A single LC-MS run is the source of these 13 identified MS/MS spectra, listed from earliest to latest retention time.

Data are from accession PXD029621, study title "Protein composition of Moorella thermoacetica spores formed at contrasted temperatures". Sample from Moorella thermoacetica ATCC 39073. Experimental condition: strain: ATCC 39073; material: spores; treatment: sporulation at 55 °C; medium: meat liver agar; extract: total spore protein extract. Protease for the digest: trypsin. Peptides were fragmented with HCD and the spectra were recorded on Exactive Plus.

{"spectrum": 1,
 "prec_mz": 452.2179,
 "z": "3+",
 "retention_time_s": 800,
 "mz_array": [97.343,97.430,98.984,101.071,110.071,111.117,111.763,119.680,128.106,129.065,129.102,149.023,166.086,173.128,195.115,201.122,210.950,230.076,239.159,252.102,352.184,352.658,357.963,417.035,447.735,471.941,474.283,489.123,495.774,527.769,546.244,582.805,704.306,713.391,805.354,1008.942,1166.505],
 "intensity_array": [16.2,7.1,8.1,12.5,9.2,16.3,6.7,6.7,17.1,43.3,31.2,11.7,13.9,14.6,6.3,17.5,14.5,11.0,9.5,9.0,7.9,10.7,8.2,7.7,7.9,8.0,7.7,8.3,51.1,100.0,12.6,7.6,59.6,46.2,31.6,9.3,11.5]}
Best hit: AGGDPPM[Oxidation]PERPSK (0.90)
Molecular formula: C56H91N17O20S
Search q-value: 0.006
Source protein: BREX system P-loop protein BrxC (Moth_2242, Q2RGB0)
Fragment ions:
| m/z | ion |
|---|---|
| 713.391 | y6 |
| 527.769 | y9^2 |
| 129.065 | b2 |
| 129.102 | y1-H2O |
| 495.774 | y9-CH4SO^2 |
| 101.071 | a2 |
| 230.076 | internal GGD |

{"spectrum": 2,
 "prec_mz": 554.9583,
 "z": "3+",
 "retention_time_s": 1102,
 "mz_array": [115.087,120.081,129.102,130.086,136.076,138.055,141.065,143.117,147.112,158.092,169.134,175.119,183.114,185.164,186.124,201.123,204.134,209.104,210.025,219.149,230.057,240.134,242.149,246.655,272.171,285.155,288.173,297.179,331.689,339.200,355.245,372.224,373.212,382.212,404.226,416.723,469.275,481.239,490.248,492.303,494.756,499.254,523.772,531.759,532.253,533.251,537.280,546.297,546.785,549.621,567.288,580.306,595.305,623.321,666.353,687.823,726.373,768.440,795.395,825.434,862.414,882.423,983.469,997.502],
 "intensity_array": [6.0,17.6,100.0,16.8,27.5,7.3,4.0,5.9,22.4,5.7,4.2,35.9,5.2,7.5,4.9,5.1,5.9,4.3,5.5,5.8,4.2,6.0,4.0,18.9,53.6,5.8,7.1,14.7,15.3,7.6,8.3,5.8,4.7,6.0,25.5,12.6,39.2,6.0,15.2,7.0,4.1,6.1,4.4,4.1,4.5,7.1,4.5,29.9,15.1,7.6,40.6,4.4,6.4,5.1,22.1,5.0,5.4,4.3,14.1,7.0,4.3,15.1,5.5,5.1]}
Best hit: RVVHTSTSEVYGTAR (0.99)
Molecular formula: C70H115N23O24
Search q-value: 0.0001
Fragment ions:
| m/z | ion |
|---|---|
| 175.119 | y1 |
| 404.226 | y4 |
| 567.288 | y5 |
| 666.353 | y6 |
| 795.395 | y7 |
| 882.423 | y8 |
| 983.469 | y9 |
| 355.245 | b3 |
| 492.303 | b4 |
| 246.655 | b4^2 |
| 297.179 | b5^2 |
| 997.502 | b9 |
| 499.254 | b9^2 |
| 158.092 | y1-NH3 |
| 120.081 | b2-NH3^2 |
| 288.173 | b5-H2O^2 |
| 331.689 | b6-H2O^2 |
| 382.212 | b7-H2O^2 |
| 490.248 | b9-H2O^2 |
| 136.076 | immonium Y |

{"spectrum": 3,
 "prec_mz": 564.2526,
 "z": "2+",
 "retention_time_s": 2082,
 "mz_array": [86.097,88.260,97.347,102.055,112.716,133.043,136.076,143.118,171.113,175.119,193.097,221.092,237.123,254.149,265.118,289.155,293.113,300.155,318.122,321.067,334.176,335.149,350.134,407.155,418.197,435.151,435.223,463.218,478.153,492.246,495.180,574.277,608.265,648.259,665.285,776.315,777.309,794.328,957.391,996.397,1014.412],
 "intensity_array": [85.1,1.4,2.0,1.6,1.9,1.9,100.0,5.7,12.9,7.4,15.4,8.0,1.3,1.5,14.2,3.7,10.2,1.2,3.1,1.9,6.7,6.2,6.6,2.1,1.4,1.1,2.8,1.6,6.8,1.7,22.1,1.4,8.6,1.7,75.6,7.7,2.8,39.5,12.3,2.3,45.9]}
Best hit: IGYEGIC[Carbamidomethyl]C[Carbamidomethyl]R (0.99)
Molecular formula: C46H74N14O15S2
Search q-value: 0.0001
Fragment ions:
| m/z | ion |
|---|---|
| 175.119 | y1 |
| 335.149 | y2 |
| 495.180 | y3 |
| 608.265 | y4 |
| 665.285 | y5 |
| 794.328 | y6 |
| 957.391 | y7 |
| 1014.412 | y8 |
| 171.113 | b2 |
| 334.176 | b3 |
| 463.218 | b4 |
| 318.122 | y2-NH3 |
| 478.153 | y3-NH3 |
| 648.259 | y5-NH3 |
| 776.315 | y6-H2O |
| 996.397 | y8-H2O |
| 143.118 | a2 |
| 435.223 | a4 |
| 193.097 | internal GY-CO |
| 221.092 | internal GY |
| 265.118 | internal YE-CO |
| 293.113 | internal YE |
| 300.155 | internal EGI |
| 321.067 | internal C[Carbamidomethyl]C[Carbamidomethyl] |
| 350.134 | internal GYE |
| 407.155 | internal GYEG |
| 86.097 | immonium L/I |
| 102.055 | immonium E |
| 133.043 | immonium C(cam) |
| 136.076 | immonium Y |

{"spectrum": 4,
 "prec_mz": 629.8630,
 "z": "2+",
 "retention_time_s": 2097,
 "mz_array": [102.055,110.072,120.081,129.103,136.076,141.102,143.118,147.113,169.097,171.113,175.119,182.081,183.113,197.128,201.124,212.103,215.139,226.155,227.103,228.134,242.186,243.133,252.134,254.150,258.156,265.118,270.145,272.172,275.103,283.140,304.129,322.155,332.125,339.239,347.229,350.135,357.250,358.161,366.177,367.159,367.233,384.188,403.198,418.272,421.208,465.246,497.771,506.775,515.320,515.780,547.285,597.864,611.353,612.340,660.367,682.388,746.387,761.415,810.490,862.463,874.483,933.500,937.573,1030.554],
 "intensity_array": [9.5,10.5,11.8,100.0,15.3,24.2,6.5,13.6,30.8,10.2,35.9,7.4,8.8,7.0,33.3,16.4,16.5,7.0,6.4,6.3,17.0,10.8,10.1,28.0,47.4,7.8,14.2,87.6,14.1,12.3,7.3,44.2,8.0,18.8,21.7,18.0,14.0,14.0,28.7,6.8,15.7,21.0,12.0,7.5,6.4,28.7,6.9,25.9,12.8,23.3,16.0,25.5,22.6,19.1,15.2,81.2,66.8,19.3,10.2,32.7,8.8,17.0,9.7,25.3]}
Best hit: LGTLKPIVDM[Oxidation]R (0.99)
Molecular formula: C55H99N15O16S
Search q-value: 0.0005
Fragment ions:
| m/z | ion |
|---|---|
| 175.119 | y1 |
| 322.155 | y2 |
| 746.387 | y6 |
| 874.483 | y7 |
| 171.113 | b2 |
| 937.573 | b9 |
| 258.156 | y2-CH4SO |
| 682.388 | y6-CH4SO |
| 810.490 | y7-CH4SO |
| 254.150 | b3-H2O |
| 367.233 | b4-H2O |
| 143.118 | a2 |
| 597.864 | parent-CH4SO^2 |

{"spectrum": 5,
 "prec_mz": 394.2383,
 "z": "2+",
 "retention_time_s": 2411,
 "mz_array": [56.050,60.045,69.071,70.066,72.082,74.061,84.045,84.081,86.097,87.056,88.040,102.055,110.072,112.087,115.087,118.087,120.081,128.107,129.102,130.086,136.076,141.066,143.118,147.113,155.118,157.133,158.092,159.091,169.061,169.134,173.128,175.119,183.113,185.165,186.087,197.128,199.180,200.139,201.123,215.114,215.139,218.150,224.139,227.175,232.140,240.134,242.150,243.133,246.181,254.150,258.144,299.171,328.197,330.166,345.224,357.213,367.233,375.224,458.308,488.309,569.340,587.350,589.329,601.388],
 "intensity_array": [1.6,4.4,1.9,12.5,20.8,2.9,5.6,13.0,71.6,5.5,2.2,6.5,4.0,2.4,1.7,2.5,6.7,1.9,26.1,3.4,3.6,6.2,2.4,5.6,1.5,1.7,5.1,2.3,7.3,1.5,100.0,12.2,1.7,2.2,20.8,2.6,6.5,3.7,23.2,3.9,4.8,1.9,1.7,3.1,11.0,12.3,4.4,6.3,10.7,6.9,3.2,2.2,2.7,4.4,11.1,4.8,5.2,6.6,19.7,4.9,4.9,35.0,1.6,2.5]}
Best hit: SLELIGR (0.99)
Molecular formula: C34H62N10O11
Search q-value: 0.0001
Fragment ions:
| m/z | ion |
|---|---|
| 175.119 | y1 |
| 232.140 | y2 |
| 345.224 | y3 |
| 458.308 | y4 |
| 587.350 | y5 |
| 201.123 | b2 |
| 330.166 | b3 |
| 158.092 | y1-NH3 |
| 215.114 | y2-NH3 |
| 328.197 | y3-NH3 |
| 569.340 | y5-H2O |
| 183.113 | b2-H2O |
| 60.045 | a1 |
| 173.128 | a2 |
| 199.180 | internal LI-CO |
| 215.139 | internal LE-CO |
| 227.175 | internal LI |
| 243.133 | internal LE |
| 84.045 | immonium E-H2O |
| 86.097 | immonium L/I |
| 102.055 | immonium E |
| 112.087 | immonium R-NH3 |

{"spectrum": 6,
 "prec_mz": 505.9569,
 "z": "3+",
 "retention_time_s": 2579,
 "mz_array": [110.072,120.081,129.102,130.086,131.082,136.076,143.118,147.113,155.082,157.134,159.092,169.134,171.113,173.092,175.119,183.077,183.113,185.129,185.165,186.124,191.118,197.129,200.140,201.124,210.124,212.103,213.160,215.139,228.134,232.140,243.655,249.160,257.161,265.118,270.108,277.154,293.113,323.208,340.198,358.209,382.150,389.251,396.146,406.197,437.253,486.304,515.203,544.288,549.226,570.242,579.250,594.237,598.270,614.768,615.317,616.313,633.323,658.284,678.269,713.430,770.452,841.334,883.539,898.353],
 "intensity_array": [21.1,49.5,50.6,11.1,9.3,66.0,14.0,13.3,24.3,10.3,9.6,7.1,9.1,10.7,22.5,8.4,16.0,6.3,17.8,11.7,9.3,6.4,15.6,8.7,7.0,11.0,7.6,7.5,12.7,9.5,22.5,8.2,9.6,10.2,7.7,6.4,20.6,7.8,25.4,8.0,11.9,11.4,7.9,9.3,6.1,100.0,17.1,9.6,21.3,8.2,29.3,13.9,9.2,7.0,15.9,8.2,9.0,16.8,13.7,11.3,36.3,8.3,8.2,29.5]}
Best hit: QVIYEIGGGIPGGKK (0.99)
Molecular formula: C69H114N18O20
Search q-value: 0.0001
Fragment ions:
| m/z | ion |
|---|---|
| 147.113 | y1 |
| 389.251 | y4 |
| 486.304 | y5 |
| 243.655 | y5^2 |
| 713.430 | y8 |
| 770.452 | y9 |
| 883.539 | y10 |
| 228.134 | b2 |
| 633.323 | b5 |
| 129.102 | y1-H2O |
| 130.086 | y1-NH3 |
| 210.124 | b2-H2O |
| 323.208 | b3-H2O |
| 615.317 | b5-H2O |
| 200.140 | a2 |
| 212.103 | internal PGG |
| 340.198 | internal PGGK |
| 406.197 | internal IYE |
| 136.076 | immonium Y |

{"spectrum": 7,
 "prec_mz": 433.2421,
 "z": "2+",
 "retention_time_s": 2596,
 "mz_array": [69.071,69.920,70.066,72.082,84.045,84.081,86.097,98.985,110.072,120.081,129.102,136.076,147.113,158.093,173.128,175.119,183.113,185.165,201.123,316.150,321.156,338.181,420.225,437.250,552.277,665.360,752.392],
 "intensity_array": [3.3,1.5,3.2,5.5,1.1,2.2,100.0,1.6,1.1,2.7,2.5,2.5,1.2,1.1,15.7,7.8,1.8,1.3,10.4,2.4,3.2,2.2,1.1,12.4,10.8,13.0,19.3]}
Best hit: ISLDVYR (0.99)
Molecular formula: C39H64N10O12
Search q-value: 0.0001
Fragment ions:
| m/z | ion |
|---|---|
| 175.119 | y1 |
| 338.181 | y2 |
| 437.250 | y3 |
| 552.277 | y4 |
| 665.360 | y5 |
| 752.392 | y6 |
| 201.123 | b2 |
| 158.093 | y1-NH3 |
| 321.156 | y2-NH3 |
| 420.225 | y3-NH3 |
| 183.113 | b2-H2O |
| 173.128 | a2 |
| 316.150 | internal SLD |
| 72.082 | immonium V |
| 86.097 | immonium L/I |
| 136.076 | immonium Y |

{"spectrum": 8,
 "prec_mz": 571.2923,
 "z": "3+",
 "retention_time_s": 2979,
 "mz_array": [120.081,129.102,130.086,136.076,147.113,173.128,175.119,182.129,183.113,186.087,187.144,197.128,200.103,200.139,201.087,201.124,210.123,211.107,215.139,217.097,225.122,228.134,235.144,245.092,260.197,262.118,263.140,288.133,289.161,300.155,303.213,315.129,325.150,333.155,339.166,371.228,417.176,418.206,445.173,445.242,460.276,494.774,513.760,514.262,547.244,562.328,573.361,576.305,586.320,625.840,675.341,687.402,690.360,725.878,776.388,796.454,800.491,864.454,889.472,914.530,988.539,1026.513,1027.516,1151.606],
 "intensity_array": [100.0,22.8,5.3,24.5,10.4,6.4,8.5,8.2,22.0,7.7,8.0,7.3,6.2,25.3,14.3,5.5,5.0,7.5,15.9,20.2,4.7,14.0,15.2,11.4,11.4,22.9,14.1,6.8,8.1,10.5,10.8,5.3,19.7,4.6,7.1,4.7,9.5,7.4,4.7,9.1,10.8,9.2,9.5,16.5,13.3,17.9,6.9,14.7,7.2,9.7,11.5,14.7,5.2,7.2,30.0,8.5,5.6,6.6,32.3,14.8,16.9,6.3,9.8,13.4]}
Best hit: FNAEVYVLTKEEGGR (0.99)
Molecular formula: C76H118N20O25
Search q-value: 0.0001
Fragment ions:
| m/z | ion |
|---|---|
| 175.119 | y1 |
| 289.161 | y3 |
| 418.206 | y4 |
| 547.244 | y5 |
| 675.341 | y6 |
| 776.388 | y7 |
| 889.472 | y8 |
| 445.242 | y8^2 |
| 988.539 | y9 |
| 494.774 | y9^2 |
| 1151.606 | y10 |
| 576.305 | y10^2 |
| 625.840 | y11^2 |
| 690.360 | y12^2 |
| 725.878 | y13^2 |
| 262.118 | b2 |
| 333.155 | b3 |
| 245.092 | b2-NH3 |
| 445.173 | b4-NH3 |
| 186.087 | internal NA |
| 187.144 | internal LT-CO |
| 197.128 | internal LT-H2O |
| 201.087 | internal AE |
| 215.139 | internal LT |
| 235.144 | internal VY-CO |
| 263.140 | internal VY |
| 300.155 | internal AEV |
| 315.129 | internal NAE |
| 120.081 | immonium F |
| 136.076 | immonium Y |

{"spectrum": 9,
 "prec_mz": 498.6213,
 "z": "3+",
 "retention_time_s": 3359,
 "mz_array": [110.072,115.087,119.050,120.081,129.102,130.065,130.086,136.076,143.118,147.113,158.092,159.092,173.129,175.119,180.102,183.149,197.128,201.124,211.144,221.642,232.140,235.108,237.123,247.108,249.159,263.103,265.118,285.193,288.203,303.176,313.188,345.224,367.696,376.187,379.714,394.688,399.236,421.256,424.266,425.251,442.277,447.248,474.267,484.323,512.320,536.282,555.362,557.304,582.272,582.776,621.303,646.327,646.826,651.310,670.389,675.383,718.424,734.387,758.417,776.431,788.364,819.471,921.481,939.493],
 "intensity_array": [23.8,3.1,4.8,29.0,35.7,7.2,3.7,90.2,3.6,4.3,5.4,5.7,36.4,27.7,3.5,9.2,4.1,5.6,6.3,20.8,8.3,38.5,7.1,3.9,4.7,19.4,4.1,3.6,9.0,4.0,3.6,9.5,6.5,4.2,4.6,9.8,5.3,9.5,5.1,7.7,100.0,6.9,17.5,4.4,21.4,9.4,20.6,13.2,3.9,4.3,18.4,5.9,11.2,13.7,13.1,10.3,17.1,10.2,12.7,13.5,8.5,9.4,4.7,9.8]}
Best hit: KAAAGIYTYLPLGR (0.99)
Molecular formula: C70H112N18O18
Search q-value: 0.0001
Fragment ions:
| m/z | ion |
|---|---|
| 175.119 | y1 |
| 232.140 | y2 |
| 345.224 | y3 |
| 442.277 | y4 |
| 221.642 | y4^2 |
| 555.362 | y5 |
| 718.424 | y6 |
| 819.471 | y7 |
| 399.236 | b5 |
| 512.320 | b6 |
| 675.383 | b7 |
| 776.431 | b8 |
| 939.493 | b9 |
| 158.092 | y1-NH3 |
| 424.266 | y4-H2O |
| 425.251 | y4-NH3 |
| 758.417 | b8-H2O |
| 379.714 | b8-H2O^2 |
| 921.481 | b9-H2O |
| 484.323 | a6 |
| 183.149 | internal LP-CO |
| 211.144 | internal LP |
| 237.123 | internal YT-CO |
| 247.108 | internal YT-H2O |
| 265.118 | internal YT |
| 313.188 | internal AAGI |
| 136.076 | immonium Y |
Probably co-isolated: SLKDFLHDDFVR [z=3] - b2 201.124, y3 421.256, y4 536.282, y5 651.310, y6 788.364

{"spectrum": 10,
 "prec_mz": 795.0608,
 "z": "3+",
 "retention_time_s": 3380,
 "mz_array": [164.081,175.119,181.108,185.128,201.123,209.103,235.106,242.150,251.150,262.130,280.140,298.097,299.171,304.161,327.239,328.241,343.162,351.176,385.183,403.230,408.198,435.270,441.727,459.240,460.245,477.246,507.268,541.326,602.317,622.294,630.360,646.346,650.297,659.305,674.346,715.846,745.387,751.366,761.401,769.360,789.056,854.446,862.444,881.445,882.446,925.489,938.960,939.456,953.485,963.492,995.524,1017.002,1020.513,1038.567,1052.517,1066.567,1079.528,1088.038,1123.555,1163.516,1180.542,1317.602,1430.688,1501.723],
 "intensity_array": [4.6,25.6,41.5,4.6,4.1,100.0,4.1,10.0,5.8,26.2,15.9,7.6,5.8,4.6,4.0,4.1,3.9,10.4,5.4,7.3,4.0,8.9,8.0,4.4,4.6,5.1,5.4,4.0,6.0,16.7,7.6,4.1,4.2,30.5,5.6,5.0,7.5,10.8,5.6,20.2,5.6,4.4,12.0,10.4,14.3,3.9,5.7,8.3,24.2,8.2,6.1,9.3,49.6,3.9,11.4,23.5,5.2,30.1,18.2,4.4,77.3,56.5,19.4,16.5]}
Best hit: HAAAGVDFLALHC[Carbamidomethyl]GTTMNIVER (0.99)
Molecular formula: C102H163N31O31S2
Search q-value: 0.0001
Fragment ions:
| m/z | ion |
|---|---|
| 175.119 | y1 |
| 304.161 | y2 |
| 403.230 | y3 |
| 630.360 | y5 |
| 761.401 | y6 |
| 862.444 | y7 |
| 963.492 | y8 |
| 1020.513 | y9 |
| 1180.542 | y10 |
| 1317.602 | y11 |
| 659.305 | y11^2 |
| 1430.688 | y12 |
| 715.846 | y12^2 |
| 1501.723 | y13 |
| 751.366 | y13^2 |
| 881.445 | y15^2 |
| 938.960 | y16^2 |
| 1017.002 | y18^2 |
| 1052.517 | y19^2 |
| 1088.038 | y20^2 |
| 1123.555 | y21^2 |
| 209.103 | b2 |
| 280.140 | b3 |
| 351.176 | b4 |
| 408.198 | b5 |
| 507.268 | b6 |
| 622.294 | b7 |
| 769.360 | b8 |
| 385.183 | b8^2 |
| 882.446 | b9 |
| 441.727 | b9^2 |
| 953.485 | b10 |
| 477.246 | b10^2 |
| 1066.567 | b11 |
| 602.317 | b12^2 |
| 1163.516 | y10-NH3 |
| 650.297 | y11-H2O^2 |
| 1079.528 | y20-NH3^2 |
| 262.130 | b3-H2O |
| 181.108 | a2 |
| 854.446 | a9 |
| 925.489 | a10 |
| 1038.567 | a11 |
| 789.056 | parent-H2O^3 |
| 185.128 | internal LA |
| 251.150 | internal LH |
| 298.097 | internal HC[Carbamidomethyl] |
| 299.171 | internal AAGV |
| 343.162 | internal AGVD |
| 435.270 | internal LALH |
| 939.456 | y16^2 iso1 |

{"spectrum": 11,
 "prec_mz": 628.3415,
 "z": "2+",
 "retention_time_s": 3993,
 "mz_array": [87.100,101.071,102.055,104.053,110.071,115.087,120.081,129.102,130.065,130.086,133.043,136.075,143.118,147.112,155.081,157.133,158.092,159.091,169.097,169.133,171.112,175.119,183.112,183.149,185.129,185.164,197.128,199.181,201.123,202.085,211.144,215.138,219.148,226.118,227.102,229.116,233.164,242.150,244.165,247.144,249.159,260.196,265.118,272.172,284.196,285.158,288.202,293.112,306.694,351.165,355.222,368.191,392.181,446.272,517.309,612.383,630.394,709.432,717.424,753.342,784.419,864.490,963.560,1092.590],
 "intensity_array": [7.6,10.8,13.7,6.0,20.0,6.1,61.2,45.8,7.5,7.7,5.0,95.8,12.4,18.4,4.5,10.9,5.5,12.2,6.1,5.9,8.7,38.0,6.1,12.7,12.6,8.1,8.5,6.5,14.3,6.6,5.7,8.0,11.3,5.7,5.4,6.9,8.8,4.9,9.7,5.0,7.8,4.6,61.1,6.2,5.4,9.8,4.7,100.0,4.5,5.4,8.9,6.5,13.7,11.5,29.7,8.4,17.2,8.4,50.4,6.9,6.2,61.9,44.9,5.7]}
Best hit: YEVFSIASALR (0.90)
Molecular formula: C58H90N14O17
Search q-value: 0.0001
Fragment ions:
| m/z | ion |
|---|---|
| 175.119 | y1 |
| 288.202 | y2 |
| 446.272 | y4 |
| 517.309 | y5 |
| 630.394 | y6 |
| 717.424 | y7 |
| 864.490 | y8 |
| 963.560 | y9 |
| 293.112 | b2 |
| 392.181 | b3 |
| 158.092 | y1-NH3 |
| 612.383 | y6-H2O |
| 306.694 | y6-H2O^2 |
| 265.118 | a2 |
| 157.133 | internal IA-CO |
| 183.112 | internal SI-H2O |
| 185.129 | internal IA |
| 201.123 | internal SI |
| 219.148 | internal VF-CO |
| 229.116 | internal EV |
| 247.144 | internal VF |
| 102.055 | immonium E |
| 120.081 | immonium F |
| 136.075 | immonium Y |

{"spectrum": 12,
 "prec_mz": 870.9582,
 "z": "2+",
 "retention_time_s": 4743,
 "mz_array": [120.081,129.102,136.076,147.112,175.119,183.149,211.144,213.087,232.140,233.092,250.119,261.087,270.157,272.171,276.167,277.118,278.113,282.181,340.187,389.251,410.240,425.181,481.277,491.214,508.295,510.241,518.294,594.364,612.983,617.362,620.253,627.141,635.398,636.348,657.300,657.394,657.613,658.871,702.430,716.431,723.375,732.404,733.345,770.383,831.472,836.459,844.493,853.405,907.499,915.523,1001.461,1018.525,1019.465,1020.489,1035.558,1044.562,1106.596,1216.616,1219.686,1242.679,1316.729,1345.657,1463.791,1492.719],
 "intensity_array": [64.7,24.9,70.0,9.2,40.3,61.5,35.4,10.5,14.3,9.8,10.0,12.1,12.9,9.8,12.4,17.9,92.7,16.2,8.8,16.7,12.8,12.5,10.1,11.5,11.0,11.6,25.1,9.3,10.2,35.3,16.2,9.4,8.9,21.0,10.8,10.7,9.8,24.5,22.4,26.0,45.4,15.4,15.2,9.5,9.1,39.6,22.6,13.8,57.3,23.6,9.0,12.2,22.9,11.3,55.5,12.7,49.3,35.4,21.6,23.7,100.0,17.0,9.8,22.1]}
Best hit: YNFPLAQALSGAYLGR (0.99)
Molecular formula: C81H121N21O22
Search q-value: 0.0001
Source protein: Hydroxyneurosporene synthase (CrtC) (Moth_1148, Q2RJC7)
Fragment ions:
| m/z | ion |
|---|---|
| 175.119 | y1 |
| 232.140 | y2 |
| 636.348 | y6 |
| 723.375 | y7 |
| 836.459 | y8 |
| 907.499 | y9 |
| 1035.558 | y10 |
| 1106.596 | y11 |
| 1219.686 | y12 |
| 1316.729 | y13 |
| 658.871 | y13^2 |
| 1463.791 | y14 |
| 732.404 | y14^2 |
| 278.113 | b2 |
| 425.181 | b3 |
| 1018.525 | b9 |
| 261.087 | b2-NH3 |
| 250.119 | a2 |
| 183.149 | internal PL-CO |
| 211.144 | internal PL |
| 282.181 | internal PLA |
| 410.240 | internal PLAQ |
| 481.277 | internal PLAQA |
| 594.364 | internal PLAQAL |
| 120.081 | immonium F |
| 136.076 | immonium Y |

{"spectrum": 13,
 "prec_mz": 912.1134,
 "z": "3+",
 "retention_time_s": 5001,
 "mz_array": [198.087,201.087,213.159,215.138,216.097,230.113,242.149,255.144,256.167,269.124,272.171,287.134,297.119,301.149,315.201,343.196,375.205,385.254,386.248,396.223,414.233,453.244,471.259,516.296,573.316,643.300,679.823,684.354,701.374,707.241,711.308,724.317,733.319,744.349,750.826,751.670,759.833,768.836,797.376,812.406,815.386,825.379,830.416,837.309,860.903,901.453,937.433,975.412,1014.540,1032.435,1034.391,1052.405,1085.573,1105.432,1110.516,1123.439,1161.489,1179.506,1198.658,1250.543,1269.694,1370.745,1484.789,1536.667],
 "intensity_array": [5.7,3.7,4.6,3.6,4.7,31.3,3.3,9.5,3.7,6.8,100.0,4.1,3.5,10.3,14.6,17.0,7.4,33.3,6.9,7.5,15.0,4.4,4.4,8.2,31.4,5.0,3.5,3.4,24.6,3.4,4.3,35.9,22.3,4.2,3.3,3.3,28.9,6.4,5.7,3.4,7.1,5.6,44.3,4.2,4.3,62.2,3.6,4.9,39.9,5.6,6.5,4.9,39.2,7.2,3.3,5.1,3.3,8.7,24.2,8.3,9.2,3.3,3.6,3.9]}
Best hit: TGAIAGGDTAC[Carbamidomethyl]GFANTALALAEQGMIPR (0.99)
Molecular formula: C115H188N34O39S2
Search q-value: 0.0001
Fragment ions:
| m/z | ion |
|---|---|
| 272.171 | y2 |
| 385.254 | y3 |
| 516.296 | y4 |
| 573.316 | y5 |
| 701.374 | y6 |
| 830.416 | y7 |
| 901.453 | y8 |
| 1014.540 | y9 |
| 1085.573 | y10 |
| 1198.658 | y11 |
| 1269.694 | y12 |
| 1370.745 | y13 |
| 1484.789 | y14 |
| 230.113 | b3 |
| 343.196 | b4 |
| 414.233 | b5 |
| 471.259 | b6 |
| 643.300 | b8 |
| 744.349 | b9 |
| 815.386 | b10 |
| 975.412 | b11 |
| 1032.435 | b12 |
| 1179.506 | b13 |
| 1250.543 | b14 |
| 1536.667 | b17 |
| 255.144 | y2-NH3 |
| 684.354 | y6-NH3 |
| 812.406 | y7-H2O |
| 396.223 | b5-H2O |
| 453.244 | b6-H2O |
| 797.376 | b10-H2O |
| 1161.489 | b13-H2O |
| 315.201 | a4 |
| 198.087 | internal NT-H2O |
| 201.087 | internal AE |
| 216.097 | internal NT |
| 242.149 | internal GAI |
| 256.167 | internal AIA |
| 269.124 | internal ANT-H2O |
| 287.134 | internal ANT |